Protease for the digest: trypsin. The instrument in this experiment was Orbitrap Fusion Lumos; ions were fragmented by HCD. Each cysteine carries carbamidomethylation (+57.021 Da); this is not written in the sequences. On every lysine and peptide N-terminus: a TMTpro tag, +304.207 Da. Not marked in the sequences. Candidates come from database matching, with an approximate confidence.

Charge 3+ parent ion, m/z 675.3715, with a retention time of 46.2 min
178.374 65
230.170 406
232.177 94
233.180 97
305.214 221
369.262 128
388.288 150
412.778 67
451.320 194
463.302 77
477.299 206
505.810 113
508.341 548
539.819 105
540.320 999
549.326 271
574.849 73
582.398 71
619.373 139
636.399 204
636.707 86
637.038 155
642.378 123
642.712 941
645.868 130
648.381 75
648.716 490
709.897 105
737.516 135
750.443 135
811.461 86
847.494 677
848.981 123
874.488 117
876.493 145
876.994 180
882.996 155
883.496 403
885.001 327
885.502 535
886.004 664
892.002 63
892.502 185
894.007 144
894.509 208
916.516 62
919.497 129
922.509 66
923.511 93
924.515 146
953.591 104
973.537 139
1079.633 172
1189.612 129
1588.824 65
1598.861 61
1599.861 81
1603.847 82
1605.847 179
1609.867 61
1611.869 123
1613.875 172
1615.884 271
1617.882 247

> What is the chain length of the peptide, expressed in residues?
The peptide is 10 residues long.

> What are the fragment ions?
451.320 is y1 +K; 508.341 is y2 +G; 636.399 is y3 +Q; 750.443 is y4 +N; 847.494 is y5 +P; 737.516 is b1 +K; 369.262 is b1++; 412.778 is b2++ +S; 953.591 is b3 +E; 477.299 is b3++; 505.810 is b4++ +G; 619.373 is y3-NH3; 916.516 is y6-H3PO4; 973.537 is y7-H3PO4; 1189.612 is y9-H3PO4; 1079.633 is b5-H3PO4; 540.320 is b5-H3PO4++; 645.868 is b7-H3PO4++; 709.897 is b8-H3PO4++; 642.712 is precursor-H3PO4+++; 305.214 is intact tag

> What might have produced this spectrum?
KSEGS[Phospho]PNQGK (99%)

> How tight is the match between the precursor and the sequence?
Taking 675.3713 as the calculated m/z, the error equals +0.3 ppm.

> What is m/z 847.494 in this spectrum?
The m/z 847.494 peak is y5, meaning the last 5 residues (PNQGK), charge 1+.

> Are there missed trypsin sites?
1 altogether: after K1.

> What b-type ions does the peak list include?
b1, b2, b3 and b4.